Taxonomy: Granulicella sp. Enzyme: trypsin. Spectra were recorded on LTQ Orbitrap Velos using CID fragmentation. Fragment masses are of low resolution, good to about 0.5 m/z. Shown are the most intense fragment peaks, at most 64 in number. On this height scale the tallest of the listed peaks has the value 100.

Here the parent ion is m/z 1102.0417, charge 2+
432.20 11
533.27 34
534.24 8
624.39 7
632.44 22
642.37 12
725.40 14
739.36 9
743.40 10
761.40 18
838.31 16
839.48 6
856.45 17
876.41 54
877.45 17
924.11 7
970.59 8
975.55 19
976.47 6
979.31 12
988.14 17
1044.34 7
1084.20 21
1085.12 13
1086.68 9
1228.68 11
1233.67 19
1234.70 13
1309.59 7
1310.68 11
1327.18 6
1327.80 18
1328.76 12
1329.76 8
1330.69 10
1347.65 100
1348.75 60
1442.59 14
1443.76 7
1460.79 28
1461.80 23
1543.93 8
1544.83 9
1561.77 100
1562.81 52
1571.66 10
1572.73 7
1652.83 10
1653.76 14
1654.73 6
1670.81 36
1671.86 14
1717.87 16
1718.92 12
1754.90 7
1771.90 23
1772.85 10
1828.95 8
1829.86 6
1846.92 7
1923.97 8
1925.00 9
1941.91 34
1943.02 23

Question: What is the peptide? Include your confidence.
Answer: DLQEGVTLNEEVDEVTGLSR (very strong, 99%)

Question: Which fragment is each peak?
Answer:
mz,ion
432.20,y4
533.27,y5
534.24,y5 isotope
624.39,b6-H2O
632.44,y6
642.37,b6
725.40,b7-H2O
743.40,b7
761.40,y7
838.31,b8-H2O
856.45,b8
876.41,y8
877.45,y8 isotope
924.11,y17++
970.59,b9
975.55,y9
976.47,y9 isotope
988.14,y18++
1044.34,y19++
1228.68,b11
1233.67,y11
1234.70,y11 isotope
1309.59,b12-H2O
1310.68,b12-NH3
1327.80,b12
1328.76,b12 isotope
1330.69,y12-NH3
1347.65,y12
1348.75,y12 isotope
1442.59,b13
1460.79,y13
1461.80,y13 isotope
1544.83,y14-NH3
1561.77,y14
1562.81,y14 isotope
1571.66,b14
1572.73,b14 isotope
1652.83,b15-H2O
1653.76,b15-NH3
1654.73,b15-NH3 isotope
1670.81,b15
1671.86,b15 isotope
1717.87,y16
1718.92,y16 isotope
1754.90,b16-NH3
1771.90,b16
1772.85,b16 isotope
1846.92,y17
1923.97,b18-H2O
1925.00,b18-H2O isotope
1941.91,b18
1943.02,b18 isotope

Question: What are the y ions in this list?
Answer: y4, y5, y6, y7, y8, y9, y11, y12, y13, y14, y16, y17, y18 and y19.

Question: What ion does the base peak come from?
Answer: The peak at m/z 1561.77 comes from y14, that is, the last 14 residues (TLNEEVDEVTGLSR), charge 1+.